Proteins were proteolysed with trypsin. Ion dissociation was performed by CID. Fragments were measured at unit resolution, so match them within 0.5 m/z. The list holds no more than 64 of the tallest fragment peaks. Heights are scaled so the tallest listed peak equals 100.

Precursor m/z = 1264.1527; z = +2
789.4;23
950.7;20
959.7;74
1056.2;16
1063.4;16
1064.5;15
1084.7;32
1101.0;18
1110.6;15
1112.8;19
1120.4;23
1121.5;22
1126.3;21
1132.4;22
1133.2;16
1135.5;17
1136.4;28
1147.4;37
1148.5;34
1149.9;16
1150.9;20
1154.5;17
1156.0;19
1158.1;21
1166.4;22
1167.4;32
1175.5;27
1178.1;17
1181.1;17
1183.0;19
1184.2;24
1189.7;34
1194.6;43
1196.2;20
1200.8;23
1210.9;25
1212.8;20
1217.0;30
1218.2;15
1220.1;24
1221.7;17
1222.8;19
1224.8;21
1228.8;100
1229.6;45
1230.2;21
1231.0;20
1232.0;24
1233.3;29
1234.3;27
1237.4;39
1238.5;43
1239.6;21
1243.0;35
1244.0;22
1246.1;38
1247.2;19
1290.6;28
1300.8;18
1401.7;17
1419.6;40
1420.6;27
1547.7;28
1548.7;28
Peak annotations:
789.4: y_7
1132.4: y_10 +TLE
1189.7: y_11 +G
1290.6: y_12 +T
1419.6: y_13 +E
1547.7: y_14 +K
959.7: y_18^2+
1147.4: y_21^2+ +FLD
1228.8: y_22^2+ +Y
1237.4: b_11
1133.2: y_10 M+1
1420.6: y_13 M+1
1548.7: y_14 M+1
Sequences that fit:
- AYFLDGSLLKETGTLESQLEANK (prob. 90%)
Mods: none
Error: +2.2 ppm
Share of listed intensity explained: 29%
Bond coverage: 9 of 22
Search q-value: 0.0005
Measured neutral mass: 2526.291 Da
Order not shown by the fragments: F3-D5, G6-L9, T14-E16, S17-K23